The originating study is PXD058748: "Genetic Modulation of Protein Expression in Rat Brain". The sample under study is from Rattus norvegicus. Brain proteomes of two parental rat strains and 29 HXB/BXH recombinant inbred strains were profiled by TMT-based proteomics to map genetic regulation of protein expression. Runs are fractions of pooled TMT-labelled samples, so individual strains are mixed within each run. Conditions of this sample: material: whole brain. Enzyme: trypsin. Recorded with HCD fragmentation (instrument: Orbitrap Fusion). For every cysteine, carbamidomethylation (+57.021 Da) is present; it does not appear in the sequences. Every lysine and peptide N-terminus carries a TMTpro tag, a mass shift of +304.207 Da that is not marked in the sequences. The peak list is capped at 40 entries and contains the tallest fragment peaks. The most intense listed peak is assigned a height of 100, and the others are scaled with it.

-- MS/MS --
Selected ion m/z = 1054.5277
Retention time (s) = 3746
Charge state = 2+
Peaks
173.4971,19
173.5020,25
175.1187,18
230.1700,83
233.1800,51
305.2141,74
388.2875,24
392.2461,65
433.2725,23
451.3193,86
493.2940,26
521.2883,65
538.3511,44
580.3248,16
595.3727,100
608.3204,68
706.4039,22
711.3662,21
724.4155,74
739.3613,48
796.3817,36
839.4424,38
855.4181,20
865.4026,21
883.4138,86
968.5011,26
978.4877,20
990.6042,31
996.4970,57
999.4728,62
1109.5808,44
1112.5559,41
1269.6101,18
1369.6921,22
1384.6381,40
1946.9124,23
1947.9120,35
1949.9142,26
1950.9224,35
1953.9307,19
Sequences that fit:
#1 SESMGSLLCDEGSK, 0.99
Elemental formula: C74[13C]14H148N18[15N]4O32S2; Matched intensity: 75%; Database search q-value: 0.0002; Protein: Sorbin and SH3 domain-containing protein 2 (Sorbs2, O35413); Measured neutral mass: 2107.041 Da; Residues whose order the peaks leave open: none
Identified fragments:
y1	451.3193
y2	538.3511
y3	595.3727
y4	724.4155
y5	839.4424
y6	999.4728
y7	1112.5559
y10	1369.6921
b1	392.2461
b2	521.2883
b3	608.3204
b4	739.3613
b5	796.3817
b6	883.4138
b7	996.4970
b8	1109.5808
b9	1269.6101
b10	1384.6381
y4-H2O	706.4039
b6-H2O	865.4026
b7-H2O	978.4877
a2	493.2940
a3	580.3248
a4	711.3662
a6	855.4181
a7	968.5011
whole tag	305.2141